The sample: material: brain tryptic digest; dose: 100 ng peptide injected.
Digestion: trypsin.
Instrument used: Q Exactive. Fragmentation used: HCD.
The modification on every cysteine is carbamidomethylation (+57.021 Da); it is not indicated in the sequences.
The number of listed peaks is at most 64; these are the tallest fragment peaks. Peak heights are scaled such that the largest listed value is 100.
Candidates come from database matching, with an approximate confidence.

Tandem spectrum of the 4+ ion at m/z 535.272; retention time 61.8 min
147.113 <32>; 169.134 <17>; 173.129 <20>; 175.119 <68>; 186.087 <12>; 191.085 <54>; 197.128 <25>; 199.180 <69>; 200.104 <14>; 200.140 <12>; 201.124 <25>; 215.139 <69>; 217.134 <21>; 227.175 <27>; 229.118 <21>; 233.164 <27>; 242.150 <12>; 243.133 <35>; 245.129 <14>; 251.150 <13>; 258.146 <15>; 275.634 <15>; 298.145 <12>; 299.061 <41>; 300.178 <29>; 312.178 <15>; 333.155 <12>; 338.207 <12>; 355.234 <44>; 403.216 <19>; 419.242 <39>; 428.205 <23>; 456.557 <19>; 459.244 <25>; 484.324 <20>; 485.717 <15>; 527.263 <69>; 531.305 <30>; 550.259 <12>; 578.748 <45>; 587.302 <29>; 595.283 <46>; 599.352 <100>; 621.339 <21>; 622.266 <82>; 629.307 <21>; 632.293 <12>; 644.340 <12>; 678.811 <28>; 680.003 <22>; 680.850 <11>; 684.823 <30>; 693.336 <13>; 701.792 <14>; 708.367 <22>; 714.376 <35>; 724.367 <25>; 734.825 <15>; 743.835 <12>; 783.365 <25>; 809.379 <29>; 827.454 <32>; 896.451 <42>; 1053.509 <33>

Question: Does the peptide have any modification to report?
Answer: No, there is none to report.

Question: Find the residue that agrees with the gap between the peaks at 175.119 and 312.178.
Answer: For a gap of 137.059, the match is histidine (H), with residue mass 137.059.

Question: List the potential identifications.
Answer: ILQVAQELSGEDMHQFHR
Reliability: near certain, 99%

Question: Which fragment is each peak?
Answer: 175.119 -> y1; 312.178 -> y2; 459.244 -> y3; 587.302 -> y4; 724.367 -> y5; 428.205 -> y6^2; 485.717 -> y7^2; 578.748 -> y9^2; 622.266 -> y10^2; 678.811 -> y11^2; 595.283 -> y15^3; 227.175 -> b2; 355.234 -> b3; 734.825 -> y12-NH3^2; 338.207 -> b3-NH3; 199.180 -> a2; 258.146 -> internal-LSG

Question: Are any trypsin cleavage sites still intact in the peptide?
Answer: No site was missed.